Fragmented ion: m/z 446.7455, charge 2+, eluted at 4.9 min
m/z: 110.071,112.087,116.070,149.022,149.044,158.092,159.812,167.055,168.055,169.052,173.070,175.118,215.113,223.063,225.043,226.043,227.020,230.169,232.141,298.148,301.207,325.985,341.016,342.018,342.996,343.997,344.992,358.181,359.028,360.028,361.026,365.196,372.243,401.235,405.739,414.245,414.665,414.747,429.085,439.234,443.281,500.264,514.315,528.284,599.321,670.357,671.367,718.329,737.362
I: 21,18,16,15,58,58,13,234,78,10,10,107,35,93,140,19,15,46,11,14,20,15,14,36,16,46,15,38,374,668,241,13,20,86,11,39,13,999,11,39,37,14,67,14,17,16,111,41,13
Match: (+229.16)-AAAAM(+15.99)GR
Confidence: fairly confident
Error: -3.9 ppm | Share of listed intensity explained: 35% | Order taken from the database: none
Matched peaks: 175.118 is y1; 232.141 is y2; 301.207 is b1; 372.243 is b2; 443.281 is b3; 514.315 is b4; 158.092 is y1-NH3; 215.113 is y2-NH3; 528.284 is y6-CH4SO; 414.747 is parent-CH4SO^2; 112.087 is immonium R-NH3; 230.169 is whole tag

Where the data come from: The sample derives from Qipengyuania flava. Recorded for this sample: strain: 21-3; genome: CP032228; material: cells; genotype: wild type; medium: 2216E marine broth in artificial seawater. Enzyme used for proteolysis: trypsin. Spectra were recorded on Q Exactive Plus using HCD fragmentation.